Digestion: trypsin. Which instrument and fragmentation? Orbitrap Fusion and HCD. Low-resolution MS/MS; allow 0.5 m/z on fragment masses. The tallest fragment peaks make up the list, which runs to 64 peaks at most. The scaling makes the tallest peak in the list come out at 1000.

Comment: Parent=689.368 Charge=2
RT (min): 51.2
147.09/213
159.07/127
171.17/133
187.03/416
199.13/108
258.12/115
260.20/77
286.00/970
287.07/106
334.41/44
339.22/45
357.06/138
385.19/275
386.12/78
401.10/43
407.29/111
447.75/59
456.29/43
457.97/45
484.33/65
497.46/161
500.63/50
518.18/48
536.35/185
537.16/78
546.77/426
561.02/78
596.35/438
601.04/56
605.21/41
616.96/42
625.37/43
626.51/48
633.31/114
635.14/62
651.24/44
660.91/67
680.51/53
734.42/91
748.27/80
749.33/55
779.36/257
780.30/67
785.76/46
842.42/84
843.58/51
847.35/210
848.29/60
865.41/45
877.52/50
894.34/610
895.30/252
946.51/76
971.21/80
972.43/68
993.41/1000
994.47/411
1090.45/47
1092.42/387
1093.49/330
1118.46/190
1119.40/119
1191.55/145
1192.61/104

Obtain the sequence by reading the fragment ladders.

A precursor at m/z 689.368 with charge 2+ means a neutral mass of 1376.721 Da.

The y ions, taken from the C-terminus, build up from water plus a proton (19.018):
y1 147.09: +128.07 = K/Q
y2 260.20: +113.11 = L/I
y3 407.29: +147.09 = F
y4 536.35: +129.06 = E
y5 651.24: +114.89 = D
y6 779.36: +128.12 = K/Q
y7 894.34: +114.98 = D
y8 993.41: +99.07 = V
y9 1092.42: +99.01 = V
y10 1191.55: +99.13 = V
How far from the last y ion to MH+? 186.18 = perhaps W, or A + D, or E + G, or S + V (order unknown)

b fragments, read from the N-terminus, starting with one proton (1.007):
b(n) 187.03: +186.02 = perhaps W, or A + D, or E + G, or S + V (order unknown)
b(n) 286.00: +98.97 = V
b(n) 385.19: +99.19 = V
b(n) 484.33: +99.14 = V
b(n) 842.42: +358.09 = a gap of unknown composition
b(n) 1118.46: +276.04 = perhaps E + F, or E + M(+15.99), or L/I + Y (order unknown)
Mass difference, last b ion to MH+ minus H2O: 241.26 = perhaps K/Q + L/I (order unknown)

These steps get as far as [186.02 Da]VVVD(K/Q)DEFL(K/Q), leaving the gaps open. I and L are not distinguished.

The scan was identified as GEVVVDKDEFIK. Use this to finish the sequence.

186.02 = GE (calculated 186.064)
Its calculated mass is 1376.719 Da, and the precursor gives 1376.721.

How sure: almost certain
Fragment annotation: 147.09 -> y(1), 159.07 -> a(2), 187.03 -> b(2), 258.12 -> a(3), 260.20 -> y(2), 286.00 -> b(3), 357.06 -> a(4), 385.19 -> b(4), 386.12 -> b(4) M+1, 407.29 -> y(3), 447.75 -> y(7) 2+, 456.29 -> a(5), 484.33 -> b(5), 497.46 -> y(8) 2+, 518.18 -> y(4)-H2O, 536.35 -> y(4), 537.16 -> y(4) M+1, 546.77 -> y(9) 2+, 596.35 -> y(10) 2+, 633.31 -> y(5)-H2O, 651.24 -> y(5), 660.91 -> y(11) 2+, 779.36 -> y(6), 780.30 -> y(6) M+1, 842.42 -> b(8), 843.58 -> b(8) M+1, 894.34 -> y(7), 895.30 -> y(7) M+1, 993.41 -> y(8), 994.47 -> y(8) M+1, 1090.45 -> a(10), 1092.42 -> y(9), 1093.49 -> y(9) M+1, 1118.46 -> b(10), 1119.40 -> b(10) M+1, 1191.55 -> y(10), 1192.61 -> y(10) M+1